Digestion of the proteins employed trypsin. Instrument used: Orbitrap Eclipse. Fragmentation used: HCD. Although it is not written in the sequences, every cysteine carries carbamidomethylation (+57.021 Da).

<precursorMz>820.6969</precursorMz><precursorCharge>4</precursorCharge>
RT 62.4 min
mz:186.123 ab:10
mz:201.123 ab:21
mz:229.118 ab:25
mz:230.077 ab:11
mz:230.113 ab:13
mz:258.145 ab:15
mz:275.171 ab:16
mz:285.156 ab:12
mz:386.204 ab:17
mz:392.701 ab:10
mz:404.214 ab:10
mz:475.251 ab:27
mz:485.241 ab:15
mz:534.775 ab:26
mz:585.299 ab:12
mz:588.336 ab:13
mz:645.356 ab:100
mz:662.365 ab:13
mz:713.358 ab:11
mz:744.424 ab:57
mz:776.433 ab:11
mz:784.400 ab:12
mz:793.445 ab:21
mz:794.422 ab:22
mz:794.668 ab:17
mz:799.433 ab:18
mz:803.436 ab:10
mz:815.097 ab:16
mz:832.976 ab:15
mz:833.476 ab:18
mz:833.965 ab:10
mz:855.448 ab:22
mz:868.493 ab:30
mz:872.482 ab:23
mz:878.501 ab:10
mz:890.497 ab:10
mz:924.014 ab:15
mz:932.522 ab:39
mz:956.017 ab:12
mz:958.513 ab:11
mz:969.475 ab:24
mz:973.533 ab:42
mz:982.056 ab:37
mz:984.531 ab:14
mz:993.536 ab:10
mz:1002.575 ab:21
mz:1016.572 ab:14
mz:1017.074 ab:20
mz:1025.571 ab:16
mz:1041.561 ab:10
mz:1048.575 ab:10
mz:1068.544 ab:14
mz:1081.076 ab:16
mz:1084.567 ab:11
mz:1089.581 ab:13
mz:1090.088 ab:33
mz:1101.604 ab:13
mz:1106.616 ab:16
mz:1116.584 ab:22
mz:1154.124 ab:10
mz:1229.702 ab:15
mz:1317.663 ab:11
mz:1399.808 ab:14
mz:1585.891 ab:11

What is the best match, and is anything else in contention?
DNAKGVQAANVLLTRIAQVSEQTQVGLAEQK
Estimated confidence: 99%
Competing matches: none

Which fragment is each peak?
275.171 is y2+, 404.214 is y3+, 475.251 is y4+, 588.336 is y5+, 645.356 is y6+, 744.424 is y7+, 872.482 is y8+, 973.533 is y9+, 1317.663 is y12+, 993.536 is y18++, 1106.616 is y20++, 230.077 is b2+, 585.299 is b6+, 713.358 is b7+, 784.400 is b8+, 392.701 is b8++, 969.475 is b10+, 485.241 is b10++, 1068.544 is b11+, 534.775 is b11++, 776.433 is b15++, 832.976 is b16++, 868.493 is b17++, 932.522 is b18++, 982.056 is b19++, 1025.571 is b20++, 1090.088 is b21++, 1154.124 is b22++, 803.436 is b23+++, 258.145 is y2-NH3+, 386.204 is y3-H2O+, 1084.567 is y10-NH3+, 984.531 is y18-H2O++, 1041.561 is y19-NH3++, 924.014 is b18-NH3++, 1016.572 is b20-H2O++, 186.123 is int KG, 230.113 is int QT, 285.156 is int GVQ, 833.476 is b16++ isotope, 1017.074 is b20-H2O++ isotope

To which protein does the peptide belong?
IP19012p (CG13084-RA, A9UNF6), residues 43 to 73; the same sequence is also encoded elsewhere (other genes: 1).

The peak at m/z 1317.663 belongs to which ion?
The m/z 1317.663 peak is y12+, meaning the last 12 residues (SEQTQVGLAEQK), charge 1+.